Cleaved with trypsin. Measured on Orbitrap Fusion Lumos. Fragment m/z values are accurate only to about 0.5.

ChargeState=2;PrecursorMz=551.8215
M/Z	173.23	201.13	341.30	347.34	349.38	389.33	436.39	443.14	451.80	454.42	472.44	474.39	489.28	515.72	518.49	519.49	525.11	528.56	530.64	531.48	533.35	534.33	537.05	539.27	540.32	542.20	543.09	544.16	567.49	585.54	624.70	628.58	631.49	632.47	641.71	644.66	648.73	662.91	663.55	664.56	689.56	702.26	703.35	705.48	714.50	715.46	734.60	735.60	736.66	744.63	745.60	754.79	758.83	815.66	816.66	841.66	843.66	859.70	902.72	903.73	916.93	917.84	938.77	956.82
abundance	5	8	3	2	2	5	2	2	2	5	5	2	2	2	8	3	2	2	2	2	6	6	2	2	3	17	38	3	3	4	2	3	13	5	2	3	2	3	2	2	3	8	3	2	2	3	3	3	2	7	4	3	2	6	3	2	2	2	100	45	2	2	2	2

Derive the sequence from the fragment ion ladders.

Precursor (2+) at m/z 551.8215: neutral mass 1101.628 Da.

y ladder (C-terminus first), start = water + proton (19.018):
y 389.33: +370.31 = a stretch that the mass alone does not identify
y 518.49: +129.16 = E
y 631.49: +113.00 = L/I
y 744.63: +113.14 = L/I
y 815.66: +71.03 = A
y 902.72: +87.06 = S
Last y ion to whole peptide (MH+): 199.92 = possibly A + E, or C + P, or L/I + S, or T + V (order not shown)

From the N-terminus, the b series, with one proton (1.007) as its origin:
b2 201.13: +200.12 = possibly A + E, or C + P, or L/I + S, or T + V (order not shown)
b 472.44: +271.31 = possibly D + R (order not shown)
b 585.54: +113.10 = L/I
b 714.50: +128.96 = E
b 956.82: +242.32 = possibly E + L/I, or K/Q + N (order not shown)
Remaining mass between the last b ion and MH+ - H2O: 127.81 = K/Q

That gives <200.12>SALLE<242.32>(K/Q); these steps do not settle the rest. I and L are not distinguished.

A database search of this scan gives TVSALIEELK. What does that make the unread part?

The gap of 200.12 is TV, calculated 200.116.
The gap of 242.32 is EL, calculated 242.127.
Calculated mass 1101.628 Da; observed 1101.628 Da.

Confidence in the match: 0.99
Interpreted peaks:
173.23	a_2
201.13	b_2
341.30	b_4-H2O
389.33	y_3
454.42	b_5-H2O
472.44	b_5
518.49	y_4
519.49	y_4 13C
543.09	precursor-H2O++
567.49	b_6-H2O
585.54	b_6
631.49	y_5
632.47	y_5 13C
714.50	b_7
744.63	y_6
745.60	y_6 13C
815.66	y_7
816.66	y_7 13C
902.72	y_8
903.73	y_8 13C
938.77	b_9-H2O
956.82	b_9